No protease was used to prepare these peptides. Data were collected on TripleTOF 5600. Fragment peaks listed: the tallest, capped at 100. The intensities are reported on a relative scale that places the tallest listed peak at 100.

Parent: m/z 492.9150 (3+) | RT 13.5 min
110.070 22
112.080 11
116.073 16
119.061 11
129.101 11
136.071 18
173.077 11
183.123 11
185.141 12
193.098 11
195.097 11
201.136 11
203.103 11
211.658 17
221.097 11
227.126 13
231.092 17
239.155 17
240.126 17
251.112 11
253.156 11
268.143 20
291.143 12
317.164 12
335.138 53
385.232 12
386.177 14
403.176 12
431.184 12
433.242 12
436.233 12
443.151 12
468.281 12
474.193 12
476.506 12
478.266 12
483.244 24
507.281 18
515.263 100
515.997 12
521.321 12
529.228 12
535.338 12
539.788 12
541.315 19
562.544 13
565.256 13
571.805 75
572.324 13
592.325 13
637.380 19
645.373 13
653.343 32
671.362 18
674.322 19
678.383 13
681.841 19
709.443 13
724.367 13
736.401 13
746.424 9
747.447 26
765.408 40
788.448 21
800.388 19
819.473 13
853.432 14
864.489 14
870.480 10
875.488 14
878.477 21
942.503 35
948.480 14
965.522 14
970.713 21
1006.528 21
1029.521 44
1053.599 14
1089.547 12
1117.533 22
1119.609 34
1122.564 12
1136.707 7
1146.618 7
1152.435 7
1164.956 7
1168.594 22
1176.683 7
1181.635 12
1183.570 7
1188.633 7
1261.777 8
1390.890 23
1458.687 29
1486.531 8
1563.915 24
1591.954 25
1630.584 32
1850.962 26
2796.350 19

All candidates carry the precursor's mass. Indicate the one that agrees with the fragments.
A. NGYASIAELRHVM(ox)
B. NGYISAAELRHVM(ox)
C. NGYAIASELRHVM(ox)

B, i.e. NGYISAAELRHVM(ox). Matching the b and y ions to the spectrum gives 7 for A, 10 for B and 6 for C.

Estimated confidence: high
Close rivals: NGYISAAELRH(ox)VM - very low
Fragment annotation (best match): immonium H 110.07 | b3+ 335.14 | b4-NH3+ 431.18 | y7++ 436.23 | y9++ 515.26 | y10++ 571.81 | y11++ 653.34 | y5+ 671.36 | y12++ 681.84 | y6+ 800.39 | y7-H2O+ 853.43 | y8-CH4SO+ 878.48 | y8+ 942.50 | y9-CH4SO+ 965.52 | y9+ 1029.52